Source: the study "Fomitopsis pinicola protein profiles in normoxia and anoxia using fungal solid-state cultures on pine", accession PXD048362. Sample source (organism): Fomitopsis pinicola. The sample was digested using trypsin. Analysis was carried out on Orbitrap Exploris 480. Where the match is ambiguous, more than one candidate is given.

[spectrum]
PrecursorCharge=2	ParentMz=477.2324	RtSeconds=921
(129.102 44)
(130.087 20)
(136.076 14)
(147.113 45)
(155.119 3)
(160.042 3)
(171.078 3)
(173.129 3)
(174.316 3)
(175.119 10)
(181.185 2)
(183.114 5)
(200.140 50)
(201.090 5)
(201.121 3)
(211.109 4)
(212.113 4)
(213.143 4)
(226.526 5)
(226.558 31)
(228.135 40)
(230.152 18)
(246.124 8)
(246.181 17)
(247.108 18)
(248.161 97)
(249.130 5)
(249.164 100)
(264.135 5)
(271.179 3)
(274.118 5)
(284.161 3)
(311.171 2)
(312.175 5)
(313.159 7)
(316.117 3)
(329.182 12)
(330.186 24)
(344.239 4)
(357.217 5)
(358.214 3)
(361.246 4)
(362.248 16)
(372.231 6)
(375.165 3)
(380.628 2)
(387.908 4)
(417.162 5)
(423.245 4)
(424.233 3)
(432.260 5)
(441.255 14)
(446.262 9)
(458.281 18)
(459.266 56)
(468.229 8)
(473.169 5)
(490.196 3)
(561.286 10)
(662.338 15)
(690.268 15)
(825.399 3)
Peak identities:
- 147.11: y1
- 129.10: y1-18
- 130.09: y1-17
- 246.18: y2
- 662.34: y6
- 690.27: b6-18
- 136.08: immonium Y
- 561.29: y5
- 446.26: y4
- 468.23: precursor-18^2+
- 264.14: a2
- 274.12: b2-18
- 357.22: y3-18
- 417.16: int. TDAE
- 490.20: b4-18
- 825.40: y7
- 316.12: int. DAE
- 375.17: b3-18
Possible sequences:
#1 QYTDAEVK 0.99
Mods: none
Precursor mass error: +0.1 ppm
Matched intensity: 27%
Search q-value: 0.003
From protein: Iron-sulfur cluster biogenesis chaperone, mitochondrial (FOMPIDRAFT_1044710, S8G810)
Order not shown by the fragments: A5-E6